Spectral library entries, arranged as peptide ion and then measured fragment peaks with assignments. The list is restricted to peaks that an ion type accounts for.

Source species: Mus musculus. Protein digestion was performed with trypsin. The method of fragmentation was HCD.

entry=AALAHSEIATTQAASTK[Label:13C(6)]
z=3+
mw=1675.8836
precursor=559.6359
# mass/charge,relative abundance [%],label
101.0713,25.2,imm(Q)
102.0554,15.5,imm(E)
110.0716,64.9,imm(H)
115.0869,35.2,a2
119.0817,8.6,y2-NH3++
135.1224,100.0,y1-H2O
136.1064,32.1,y1-NH3
143.0814,32.9,b2
145.0971,9.8,AT-CO internal
153.1328,68.7,y1
155.0814,11.0,AT-H2O internal
157.1337,10.3,AL-CO internal
159.0764,11.4,AS internal
173.0919,14.2,AT internal
185.1284,10.1,AL internal
197.1034,12.1,HS-CO internal
209.1031,10.1,AH internal
212.1028,10.6,TQ-H2O internal
225.0980,13.6,HS internal
230.1137,18.8,TQ internal
254.1801,17.5,y2
256.1651,13.7,b3
322.1859,15.4,LAH internal
341.2126,32.8,y3
412.2496,36.2,y4
464.2607,13.0,b5
483.2867,55.1,y5
594.3187,23.0,y6-NH3
611.3469,35.1,y6
662.3241,20.6,b7-H2O
680.3367,49.6,b7
712.3916,35.7,y7
793.4203,36.5,b8
813.4395,31.9,y8
864.4570,19.4,b9
884.4787,14.0,y9
947.4967,9.1,b10-H2O
How sure: 99%

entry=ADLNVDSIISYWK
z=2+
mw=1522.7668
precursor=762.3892
# mass/charge,relative abundance [%],label
129.1021,35.4,y1-H2O
130.0862,17.8,y1-NH3
136.0754,29.5,imm(Y)
147.1125,31.6,y1
159.0760,13.3,a2
159.0913,45.8,imm(W)
187.0707,33.0,b2
298.1390,13.9,DSI-H2O internal
300.1538,32.0,b3
316.1498,18.2,DSI internal
333.1911,64.6,y2
343.1609,17.6,DLN internal
397.1704,19.1,b4-NH3
414.1968,38.4,b4
485.2716,12.4,a5
496.2543,33.3,y3
513.2651,22.5,b5
583.2860,76.5,y4
696.3690,39.7,y5
809.4547,13.6,y6
896.4866,35.8,y7
1011.5126,100.0,y8
1110.5758,38.5,y9
1224.6199,19.7,y10
How sure: 99%

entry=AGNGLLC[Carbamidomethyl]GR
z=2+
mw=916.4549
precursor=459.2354
# mass/charge,relative abundance [%],label
101.0714,13.7,a2
129.0660,18.6,b2
172.0715,13.8,GN internal
175.1189,20.4,y1
225.0985,12.4,b3-H2O
229.0932,5.9,GNG internal
232.1397,23.1,y2
243.1090,5.2,b3
274.1218,6.0,LC[Carbamidomethyl] internal
300.1302,8.8,b4
375.1443,7.5,y3-NH3
392.1709,48.8,y3
396.1873,5.4,b5-NH3
505.2549,100.0,y4
618.3395,21.5,y5
675.3609,38.5,y6
772.3785,5.0,y7-NH3
789.4070,7.7,y7
829.4005,12.0,y8-NH3
846.4172,6.3,y8
How sure: 99%